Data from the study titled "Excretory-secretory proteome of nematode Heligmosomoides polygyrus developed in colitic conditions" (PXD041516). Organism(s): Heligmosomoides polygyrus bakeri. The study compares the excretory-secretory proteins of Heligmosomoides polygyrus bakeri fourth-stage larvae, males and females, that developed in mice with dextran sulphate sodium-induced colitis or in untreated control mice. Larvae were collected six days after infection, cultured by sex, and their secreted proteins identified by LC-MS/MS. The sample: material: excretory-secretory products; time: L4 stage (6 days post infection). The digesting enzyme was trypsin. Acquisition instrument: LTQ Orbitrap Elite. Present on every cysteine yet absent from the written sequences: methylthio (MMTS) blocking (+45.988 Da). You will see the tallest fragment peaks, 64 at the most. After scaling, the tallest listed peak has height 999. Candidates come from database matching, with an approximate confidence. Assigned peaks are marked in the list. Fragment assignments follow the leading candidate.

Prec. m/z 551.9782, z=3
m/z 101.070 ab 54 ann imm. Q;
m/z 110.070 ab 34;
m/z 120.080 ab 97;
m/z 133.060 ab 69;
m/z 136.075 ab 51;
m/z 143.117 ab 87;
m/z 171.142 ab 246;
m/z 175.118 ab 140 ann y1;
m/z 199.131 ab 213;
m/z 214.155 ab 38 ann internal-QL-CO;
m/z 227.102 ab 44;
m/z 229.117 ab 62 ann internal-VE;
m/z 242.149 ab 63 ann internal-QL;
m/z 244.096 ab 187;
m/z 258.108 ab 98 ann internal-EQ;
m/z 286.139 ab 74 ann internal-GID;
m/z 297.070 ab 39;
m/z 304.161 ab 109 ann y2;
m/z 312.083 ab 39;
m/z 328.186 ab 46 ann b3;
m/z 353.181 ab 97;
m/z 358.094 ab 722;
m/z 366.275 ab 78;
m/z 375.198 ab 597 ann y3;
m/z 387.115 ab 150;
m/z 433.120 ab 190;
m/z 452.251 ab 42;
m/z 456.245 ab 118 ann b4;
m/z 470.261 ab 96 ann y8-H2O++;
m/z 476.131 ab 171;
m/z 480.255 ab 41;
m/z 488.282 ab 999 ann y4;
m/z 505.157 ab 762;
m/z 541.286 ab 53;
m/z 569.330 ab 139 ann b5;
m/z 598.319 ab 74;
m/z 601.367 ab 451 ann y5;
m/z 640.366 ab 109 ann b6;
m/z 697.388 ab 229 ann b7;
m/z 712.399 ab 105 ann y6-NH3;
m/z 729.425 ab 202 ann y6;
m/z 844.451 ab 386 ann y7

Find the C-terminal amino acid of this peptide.
R = arginine.

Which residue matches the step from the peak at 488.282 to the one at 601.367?
The gap equals 113.085 and corresponds to leucine or isoleucine (L/I), which has a residue mass of 113.084.

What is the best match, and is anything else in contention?
VVEQLAGIDQLLAER
Conf.: 99%